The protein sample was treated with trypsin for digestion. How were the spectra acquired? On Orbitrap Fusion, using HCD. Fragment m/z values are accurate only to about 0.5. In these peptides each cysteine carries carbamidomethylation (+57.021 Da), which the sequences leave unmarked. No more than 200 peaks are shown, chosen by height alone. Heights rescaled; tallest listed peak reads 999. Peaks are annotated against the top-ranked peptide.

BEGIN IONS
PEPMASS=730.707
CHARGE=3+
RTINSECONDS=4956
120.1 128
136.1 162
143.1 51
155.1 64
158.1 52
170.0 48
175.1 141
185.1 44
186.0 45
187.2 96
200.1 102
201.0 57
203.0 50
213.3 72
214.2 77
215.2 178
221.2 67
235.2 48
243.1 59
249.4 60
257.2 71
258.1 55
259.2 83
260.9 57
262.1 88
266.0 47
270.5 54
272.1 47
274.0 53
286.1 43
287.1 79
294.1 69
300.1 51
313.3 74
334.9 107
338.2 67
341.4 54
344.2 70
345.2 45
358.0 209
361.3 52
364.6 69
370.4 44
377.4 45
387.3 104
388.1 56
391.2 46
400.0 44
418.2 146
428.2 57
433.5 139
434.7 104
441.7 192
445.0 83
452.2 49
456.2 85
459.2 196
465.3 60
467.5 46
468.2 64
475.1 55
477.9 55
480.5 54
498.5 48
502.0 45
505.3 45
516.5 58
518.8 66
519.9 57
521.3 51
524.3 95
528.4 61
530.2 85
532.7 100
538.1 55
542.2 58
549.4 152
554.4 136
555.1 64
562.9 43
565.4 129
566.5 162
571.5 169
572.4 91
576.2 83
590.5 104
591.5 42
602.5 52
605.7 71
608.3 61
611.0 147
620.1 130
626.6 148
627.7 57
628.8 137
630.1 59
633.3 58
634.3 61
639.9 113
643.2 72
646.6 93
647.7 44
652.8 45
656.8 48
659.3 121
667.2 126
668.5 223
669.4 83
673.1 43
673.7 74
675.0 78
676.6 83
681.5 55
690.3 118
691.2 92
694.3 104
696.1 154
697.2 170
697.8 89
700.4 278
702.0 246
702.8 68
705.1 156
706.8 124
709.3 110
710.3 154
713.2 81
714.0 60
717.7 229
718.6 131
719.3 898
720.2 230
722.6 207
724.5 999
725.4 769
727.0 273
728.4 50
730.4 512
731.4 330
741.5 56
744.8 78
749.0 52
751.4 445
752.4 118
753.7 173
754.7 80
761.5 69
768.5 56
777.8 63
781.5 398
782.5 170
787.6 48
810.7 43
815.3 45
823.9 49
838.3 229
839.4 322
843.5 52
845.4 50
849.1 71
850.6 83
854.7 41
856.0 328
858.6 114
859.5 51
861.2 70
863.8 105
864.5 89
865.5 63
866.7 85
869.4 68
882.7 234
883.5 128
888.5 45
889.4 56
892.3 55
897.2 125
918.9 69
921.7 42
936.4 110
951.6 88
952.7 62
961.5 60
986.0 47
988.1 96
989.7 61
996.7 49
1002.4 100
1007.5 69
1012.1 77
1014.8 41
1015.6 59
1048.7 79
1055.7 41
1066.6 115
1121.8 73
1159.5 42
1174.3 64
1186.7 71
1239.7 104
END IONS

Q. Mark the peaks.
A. 175.1 = y1 +R; 262.1 = y2 +S; 361.3 = y3 +V; 418.2 = y4 +G; 565.4 = y5 +F; 694.3 = y6 +E; 751.4 = y7 +G; 838.3 = y8 +S; 951.6 = y9 +L; 1066.6 = y10 +D; 341.4 = b3 +RLA; 456.2 = b4 +D; 571.5 = b5 +D; 668.5 = b6 +P; 334.9 = b6²⁺; 781.5 = b7 +I; 882.7 = b8 +T; 1239.7 = b11 +LED; 864.5 = b8-H2O; 120.1 = immonium F; 669.4 = b6 13C; 752.4 = y7 13C; 782.5 = b7 13C; 883.5 = b8 13C; 952.7 = y9 13C

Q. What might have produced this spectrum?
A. RLADDPITLEDLSGEFGVSR (0.99)

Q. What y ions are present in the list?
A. y1, y2, y3, y4, y5, y6, y7, y8, y9 and y10.

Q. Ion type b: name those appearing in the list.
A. b3, b4, b5, b6, b7, b8 and b11.

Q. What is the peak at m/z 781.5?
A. m/z 781.5 is labelled b7, which refers to the first 7 residues (RLADDPI), charge 1+.